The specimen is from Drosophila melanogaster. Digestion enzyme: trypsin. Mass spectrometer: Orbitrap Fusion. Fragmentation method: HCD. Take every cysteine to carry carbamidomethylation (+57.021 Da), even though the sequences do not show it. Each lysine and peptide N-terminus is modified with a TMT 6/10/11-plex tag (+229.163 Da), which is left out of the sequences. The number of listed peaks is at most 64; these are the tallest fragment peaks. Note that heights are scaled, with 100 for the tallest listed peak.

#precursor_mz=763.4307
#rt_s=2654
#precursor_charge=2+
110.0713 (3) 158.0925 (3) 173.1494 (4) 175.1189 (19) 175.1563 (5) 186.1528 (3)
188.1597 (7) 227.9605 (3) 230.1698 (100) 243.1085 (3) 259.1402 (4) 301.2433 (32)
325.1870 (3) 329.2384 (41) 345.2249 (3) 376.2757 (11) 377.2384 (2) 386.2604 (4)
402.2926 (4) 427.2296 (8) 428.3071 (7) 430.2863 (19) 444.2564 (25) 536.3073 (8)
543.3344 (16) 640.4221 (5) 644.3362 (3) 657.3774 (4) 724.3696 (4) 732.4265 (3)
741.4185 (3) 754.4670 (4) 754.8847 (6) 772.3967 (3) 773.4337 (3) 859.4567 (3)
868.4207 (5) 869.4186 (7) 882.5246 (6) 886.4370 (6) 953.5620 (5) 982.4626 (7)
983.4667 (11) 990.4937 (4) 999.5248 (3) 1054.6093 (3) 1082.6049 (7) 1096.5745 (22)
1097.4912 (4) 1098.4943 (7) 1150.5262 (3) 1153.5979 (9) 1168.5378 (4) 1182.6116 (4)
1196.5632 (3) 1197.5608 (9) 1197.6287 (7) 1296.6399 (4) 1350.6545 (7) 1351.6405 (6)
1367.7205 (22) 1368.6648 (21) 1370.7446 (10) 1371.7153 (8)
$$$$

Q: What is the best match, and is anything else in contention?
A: VTPLNQAEPATR
How sure: confident

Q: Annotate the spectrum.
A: {"y1-NH3": 158.0925, "y1": 175.1189, "intact tag": 230.1698, "internal NQ": 243.1085, "y2-NH3": 259.1402, "a1": 301.2433, "internal PLN": 325.1870, "b1": 329.2384, "a2": 402.2926, "y4-NH3": 427.2296, "b2": 430.2863, "y4": 444.2564, "b4": 640.4221, "y6": 644.3362, "b5": 754.4670, "y7": 772.3967, "y8-H2O": 868.4207, "y8-NH3": 869.4186, "b6": 882.5246, "y8": 886.4370, "b7": 953.5620, "y9": 999.5248, "a8": 1054.6093, "b8": 1082.6049, "y10": 1096.5745, "y11": 1197.6287}

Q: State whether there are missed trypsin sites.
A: None present.